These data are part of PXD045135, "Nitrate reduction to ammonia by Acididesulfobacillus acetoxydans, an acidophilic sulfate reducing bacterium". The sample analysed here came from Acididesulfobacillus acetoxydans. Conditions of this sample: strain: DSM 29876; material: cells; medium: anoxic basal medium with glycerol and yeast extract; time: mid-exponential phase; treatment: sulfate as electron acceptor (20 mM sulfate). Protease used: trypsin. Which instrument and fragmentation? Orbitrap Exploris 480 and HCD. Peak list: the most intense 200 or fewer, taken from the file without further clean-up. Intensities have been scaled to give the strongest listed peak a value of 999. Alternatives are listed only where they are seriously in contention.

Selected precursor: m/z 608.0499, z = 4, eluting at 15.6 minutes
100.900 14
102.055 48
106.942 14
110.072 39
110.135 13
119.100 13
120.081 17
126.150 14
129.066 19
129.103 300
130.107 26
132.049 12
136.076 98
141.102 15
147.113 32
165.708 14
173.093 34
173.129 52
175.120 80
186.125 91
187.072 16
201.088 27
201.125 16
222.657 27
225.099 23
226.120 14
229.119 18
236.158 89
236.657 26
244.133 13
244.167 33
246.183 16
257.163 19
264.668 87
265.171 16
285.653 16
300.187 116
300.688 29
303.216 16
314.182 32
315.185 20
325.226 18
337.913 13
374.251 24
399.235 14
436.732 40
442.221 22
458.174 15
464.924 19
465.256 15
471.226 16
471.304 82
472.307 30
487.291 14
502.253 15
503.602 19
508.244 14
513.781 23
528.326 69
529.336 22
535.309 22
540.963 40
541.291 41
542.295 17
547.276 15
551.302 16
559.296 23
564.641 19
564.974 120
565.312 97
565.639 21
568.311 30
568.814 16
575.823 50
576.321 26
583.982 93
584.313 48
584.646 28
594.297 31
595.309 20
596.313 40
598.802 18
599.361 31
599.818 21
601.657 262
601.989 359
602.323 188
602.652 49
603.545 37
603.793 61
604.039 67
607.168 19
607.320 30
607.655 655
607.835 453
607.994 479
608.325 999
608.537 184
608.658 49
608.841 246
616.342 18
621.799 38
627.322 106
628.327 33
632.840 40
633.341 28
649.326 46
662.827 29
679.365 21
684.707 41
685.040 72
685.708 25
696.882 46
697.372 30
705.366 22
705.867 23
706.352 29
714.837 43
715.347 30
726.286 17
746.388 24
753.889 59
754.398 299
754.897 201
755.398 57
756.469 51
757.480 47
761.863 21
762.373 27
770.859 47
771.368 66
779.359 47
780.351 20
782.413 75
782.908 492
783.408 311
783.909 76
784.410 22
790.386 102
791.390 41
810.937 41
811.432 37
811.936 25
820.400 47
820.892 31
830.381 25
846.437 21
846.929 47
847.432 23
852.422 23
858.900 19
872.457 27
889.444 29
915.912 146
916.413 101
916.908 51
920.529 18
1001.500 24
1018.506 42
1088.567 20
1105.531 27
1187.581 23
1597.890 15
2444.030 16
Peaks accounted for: 175.12 = y1, 303.22 = y2, 374.25 = y3, 471.30 = y4, 236.16 = y4++, 528.33 = y5, 264.67 = y5++, 599.36 = y6, 300.19 = y6++, 872.46 = y9, 436.73 = y9++, 1001.50 = y10, 1187.58 = y11, 594.30 = y11++, 662.83 = y12++, 442.22 = y12+++, 706.35 = y13++, 471.23 = y13+++, 770.86 = y14++, 820.40 = y15++, 547.28 = y15+++, 399.24 = b3, 285.65 = b5++, 627.32 = b6, 790.39 = b7, 889.44 = b8, 1018.51 = b9, 1105.53 = b10, 621.80 = b11++, 714.84 = b12++, 779.36 = b13++, 915.91 = b16++, 697.37 = y7-NH3, 754.40 = y8-NH3, 761.86 = y14-H2O++, 820.89 = b14-H2O++, 603.55 = prec-H2O++++, 603.79 = prec-NH3++++, 226.12 = int(AGP), 102.06 = Imm-E, 110.07 = Imm-H, 136.08 = Imm-Y, 236.66 = y4++ isotope, 265.17 = y5++ isotope, 300.69 = y6++ isotope, 472.31 = y4 isotope, 604.04 = prec-NH3++++ isotope, 628.33 = b6 isotope, 755.40 = y8-NH3 isotope, 771.37 = y14++ isotope, 791.39 = b7 isotope, 916.41 = b16++ isotope, 916.91 = b16++ 2nd isotope
Peptide matches:
1) RLENGGYVESHWETGDAGPAKR | near certain, 99%
Mods: none
Formula: C104H157N33O35
Theoretical neutral mass: 2428.1520 Da
Mass error: +7.6 ppm
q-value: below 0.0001
Organism: Acididesulfobacillus acetoxydans
Neutral mass: 2428.170 Da
Order taken from the database: R1-E3, N4-G5, T14-D16